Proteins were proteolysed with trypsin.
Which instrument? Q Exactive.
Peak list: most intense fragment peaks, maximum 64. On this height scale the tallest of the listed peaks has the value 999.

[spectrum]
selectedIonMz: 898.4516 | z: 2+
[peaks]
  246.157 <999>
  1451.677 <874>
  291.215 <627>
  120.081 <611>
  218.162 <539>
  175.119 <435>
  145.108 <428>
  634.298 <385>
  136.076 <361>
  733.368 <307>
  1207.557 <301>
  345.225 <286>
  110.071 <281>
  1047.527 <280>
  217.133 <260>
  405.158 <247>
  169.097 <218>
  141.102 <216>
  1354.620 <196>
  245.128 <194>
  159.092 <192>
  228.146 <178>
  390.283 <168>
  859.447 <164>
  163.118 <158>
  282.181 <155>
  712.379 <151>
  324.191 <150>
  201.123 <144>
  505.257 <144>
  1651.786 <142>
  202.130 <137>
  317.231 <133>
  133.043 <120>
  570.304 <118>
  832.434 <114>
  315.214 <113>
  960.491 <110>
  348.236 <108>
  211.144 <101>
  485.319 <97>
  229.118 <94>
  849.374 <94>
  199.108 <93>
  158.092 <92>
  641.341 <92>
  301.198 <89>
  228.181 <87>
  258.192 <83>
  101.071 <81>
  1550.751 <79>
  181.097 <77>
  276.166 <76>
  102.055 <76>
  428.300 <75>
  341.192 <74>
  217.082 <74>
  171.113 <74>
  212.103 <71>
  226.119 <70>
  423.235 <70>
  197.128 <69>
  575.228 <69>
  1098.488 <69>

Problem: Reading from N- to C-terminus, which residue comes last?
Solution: R (arginine).

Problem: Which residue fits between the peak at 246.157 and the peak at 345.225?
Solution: A gap of 99.068 fits valine (V), residue mass 99.068.

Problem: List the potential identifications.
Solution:
#1 (itraq4)-TVPFC(cam)STFAAFFTR	confident, 99%

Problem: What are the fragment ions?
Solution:
mz,ion
120.08,imm F
133.04,imm C(cam)
145.11,intact tag
158.09,y1-NH3
175.12,y1
197.13,internal VP
217.13,internal PF-CO
218.16,a1
245.13,internal PF
246.16,b1
276.17,y2
317.23,a2
345.23,b2
405.16,internal PFC(cam)
423.24,y3
570.30,y4
641.34,y5
712.38,y6
859.45,y7
960.49,y8
1047.53,y9
1207.56,y10
1354.62,y11
1451.68,y12
1550.75,y13

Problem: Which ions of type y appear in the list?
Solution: y1, y2, y3, y4, y5, y6, y7, y8, y9, y10, y11, y12 and y13.

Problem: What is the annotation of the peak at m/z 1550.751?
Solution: The peak at m/z 1550.751 is y13: the last 13 residues (VPFCSTFAAFFTR), charge 1+.

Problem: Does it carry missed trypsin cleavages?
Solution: No, none.